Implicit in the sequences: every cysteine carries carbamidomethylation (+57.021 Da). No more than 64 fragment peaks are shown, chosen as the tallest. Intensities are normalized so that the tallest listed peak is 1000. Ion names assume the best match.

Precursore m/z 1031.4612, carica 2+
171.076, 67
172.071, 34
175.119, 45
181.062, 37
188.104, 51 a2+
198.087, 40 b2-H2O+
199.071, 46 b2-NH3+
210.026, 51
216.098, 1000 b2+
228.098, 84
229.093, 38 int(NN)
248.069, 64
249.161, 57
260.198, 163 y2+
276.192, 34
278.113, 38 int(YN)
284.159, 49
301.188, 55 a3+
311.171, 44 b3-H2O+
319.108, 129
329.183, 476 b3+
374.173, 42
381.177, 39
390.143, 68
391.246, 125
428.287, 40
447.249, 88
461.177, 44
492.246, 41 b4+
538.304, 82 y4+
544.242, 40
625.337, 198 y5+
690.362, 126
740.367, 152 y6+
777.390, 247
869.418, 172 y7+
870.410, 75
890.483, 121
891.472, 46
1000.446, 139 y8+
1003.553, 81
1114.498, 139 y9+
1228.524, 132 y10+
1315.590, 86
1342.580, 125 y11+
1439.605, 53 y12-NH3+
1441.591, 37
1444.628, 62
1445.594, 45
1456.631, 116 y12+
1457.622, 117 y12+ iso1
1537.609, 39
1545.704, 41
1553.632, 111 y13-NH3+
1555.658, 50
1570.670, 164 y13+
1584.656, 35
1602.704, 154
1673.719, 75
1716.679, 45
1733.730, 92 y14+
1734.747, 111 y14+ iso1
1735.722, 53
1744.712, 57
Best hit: TNLYNNNNNMEDSFMIK
Estimated confidence: 99%
Other candidates: none found
Mods: none | Formula: C86H132N24O31S2 | Explained intensity: 60% | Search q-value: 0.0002 | Stretches of unproven order: T1-N2, F14-M15, I16-K17

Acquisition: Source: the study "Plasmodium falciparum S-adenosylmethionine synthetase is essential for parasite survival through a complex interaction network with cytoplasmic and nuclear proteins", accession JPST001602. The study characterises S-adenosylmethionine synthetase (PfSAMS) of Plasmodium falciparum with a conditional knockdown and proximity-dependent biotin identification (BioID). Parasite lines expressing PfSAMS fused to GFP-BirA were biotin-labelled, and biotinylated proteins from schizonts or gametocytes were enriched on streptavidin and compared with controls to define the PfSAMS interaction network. Conditions of this sample: organism: Plasmodium falciparum; strain: NF54; extract: streptavidin pull-down of biotinylated proteins; method: nanoLC-MS/MS Orbitrap Exploris 480 DDA positive mode. Enzymatic digestion was performed using trypsin. Ions fragmented via HCD.